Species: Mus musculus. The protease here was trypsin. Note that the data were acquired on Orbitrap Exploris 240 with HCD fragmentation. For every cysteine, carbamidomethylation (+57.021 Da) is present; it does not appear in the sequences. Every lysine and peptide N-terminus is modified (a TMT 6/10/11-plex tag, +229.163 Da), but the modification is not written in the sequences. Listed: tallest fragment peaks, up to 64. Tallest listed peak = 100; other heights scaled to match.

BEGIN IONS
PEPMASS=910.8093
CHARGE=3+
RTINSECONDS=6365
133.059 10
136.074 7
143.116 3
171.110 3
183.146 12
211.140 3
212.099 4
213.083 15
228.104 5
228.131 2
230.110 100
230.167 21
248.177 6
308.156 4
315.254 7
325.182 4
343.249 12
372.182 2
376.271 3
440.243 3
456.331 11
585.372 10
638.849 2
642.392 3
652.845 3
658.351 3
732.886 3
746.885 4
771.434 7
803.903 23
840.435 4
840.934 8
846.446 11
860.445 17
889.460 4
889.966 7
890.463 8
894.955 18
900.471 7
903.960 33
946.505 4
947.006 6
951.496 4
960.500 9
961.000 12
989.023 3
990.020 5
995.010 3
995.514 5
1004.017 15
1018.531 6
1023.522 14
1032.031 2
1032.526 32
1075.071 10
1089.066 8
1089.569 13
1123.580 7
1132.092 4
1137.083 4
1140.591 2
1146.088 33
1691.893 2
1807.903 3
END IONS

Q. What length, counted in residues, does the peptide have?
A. 24 amino acid residues.

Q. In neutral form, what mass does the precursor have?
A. 2729.406 Da, obtained as 3 × (m/z − 1.00728).

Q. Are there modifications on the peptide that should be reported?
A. None to report.

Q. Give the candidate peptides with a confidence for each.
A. LLEGEETRFSTGGLSISGLNPLPN
Reliability: 0.99

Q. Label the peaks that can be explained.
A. 133.059 = y1 | 143.116 = GL-28 internal | 171.110 = GL internal | 183.146 = PL-28 internal | 211.140 = PL internal | 212.099 = y2-18 | 213.083 = y2-17 | 228.131 = LN internal | 230.110 = y2 | 230.167 = cleaved tag | 315.254 = a1 | 325.182 = y3-18 | 343.249 = b1 | 372.182 = SGLN internal | 440.243 = y4 | 456.331 = b2 | 585.372 = b3 | 642.392 = b4 | 652.845 = b9(2+) | 746.885 = b11(2+) | 771.434 = b5 | 803.903 = b13(2+) | 860.445 = b14(2+) | 894.955 = b15-18(2+) | 900.471 = b6 | 903.960 = b15(2+) | 951.496 = b16-18(2+) | 960.500 = b16(2+) | 961.000 = b16(2+) M+1 | 995.010 = b17-18(2+) | 995.514 = b17-18(2+) M+1 | 1004.017 = b17(2+) | 1023.522 = b18-18(2+) | 1032.526 = b18(2+) | 1089.066 = b19(2+) | 1089.569 = b19(2+) M+1 | 1137.083 = b20-18(2+) | 1140.591 = b8-17 | 1146.088 = b20(2+)

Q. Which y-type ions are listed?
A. y1, y2 and y4.

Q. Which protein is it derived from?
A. Alpha-internexin (Ina, P46660), residues 399 to 422.